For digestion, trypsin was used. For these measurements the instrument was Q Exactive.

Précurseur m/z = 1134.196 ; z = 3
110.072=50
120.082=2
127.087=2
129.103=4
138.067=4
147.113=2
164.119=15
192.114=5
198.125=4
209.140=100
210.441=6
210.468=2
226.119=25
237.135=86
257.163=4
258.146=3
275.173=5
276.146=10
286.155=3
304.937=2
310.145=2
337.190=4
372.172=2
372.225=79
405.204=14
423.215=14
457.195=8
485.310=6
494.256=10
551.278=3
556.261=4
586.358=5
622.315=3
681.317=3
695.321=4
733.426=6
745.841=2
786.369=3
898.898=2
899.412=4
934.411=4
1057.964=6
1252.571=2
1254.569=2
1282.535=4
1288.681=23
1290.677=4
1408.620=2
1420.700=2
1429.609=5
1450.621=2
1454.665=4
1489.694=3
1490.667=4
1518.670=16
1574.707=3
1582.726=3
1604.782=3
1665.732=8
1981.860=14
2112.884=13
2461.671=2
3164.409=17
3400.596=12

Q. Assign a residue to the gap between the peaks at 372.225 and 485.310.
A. The gap is 113.085, which matches leucine or isoleucine (L/I), residue mass 113.084.

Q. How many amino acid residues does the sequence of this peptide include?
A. The peptide is 31 residues long.

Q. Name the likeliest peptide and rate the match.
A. HVWAGAGSVNESGHEFMANMPTEEVFTLPQK (very high)

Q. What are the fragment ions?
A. 110.072 = imm. H, 120.082 = imm. F, 129.103 = y1-H2O, 147.113 = y1, 198.125 = PQ-CO internal, 209.140 = a2, 226.119 = PQ internal, 237.135 = b2, 257.163 = y2-H2O, 258.146 = y2-NH3, 275.173 = y2, 286.155 = VW internal, 372.225 = y3, 405.204 = b3-H2O, 423.215 = b3, 457.195 = PTEE internal, 485.310 = y4, 494.256 = b4, 551.278 = b5, 556.261 = PTEEV internal, 586.358 = y5, 622.315 = b6, 695.321 = b14++, 733.426 = y6, 898.898 = b17++, 934.411 = b18++, 1252.571 = b13, 1288.681 = y11, 1489.694 = y28++, 1518.670 = b15, 1582.726 = y29++, 1604.782 = y14, 1665.732 = b16, 1981.860 = b19, 2112.884 = b20, 3164.409 = y29, 3400.596 = p